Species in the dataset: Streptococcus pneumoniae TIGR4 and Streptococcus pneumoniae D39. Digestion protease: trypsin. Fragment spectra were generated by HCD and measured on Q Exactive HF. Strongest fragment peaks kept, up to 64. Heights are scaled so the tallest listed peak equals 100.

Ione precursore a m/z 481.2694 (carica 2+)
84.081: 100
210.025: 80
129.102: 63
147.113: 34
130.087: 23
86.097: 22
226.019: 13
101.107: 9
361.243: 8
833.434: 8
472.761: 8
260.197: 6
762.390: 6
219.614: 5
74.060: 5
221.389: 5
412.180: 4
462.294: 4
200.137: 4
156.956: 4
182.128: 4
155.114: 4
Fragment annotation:
mz,ion
147.11,y1
260.20,y2
361.24,y3
462.29,y4
762.39,y7
833.43,y8
200.14,b2
129.10,y1-H2O
130.09,y1-NH3
182.13,b2-H2O
412.18,b4-NH3
101.11,a1
472.76,precursor-NH3++
74.06,imm. T
84.08,imm. K-NH3
86.10,imm. L/I
First choice: KADNATTIK
Posterior probability: 99%
Modified residues: none | Theoretical neutral mass: 960.5240 Da | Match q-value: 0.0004 | Protein: Lipoprotein (SPD_0151, A0A0H2ZPC6) | Observed mass: 960.524 Da | Order not fixed by the main ion series: D3-A5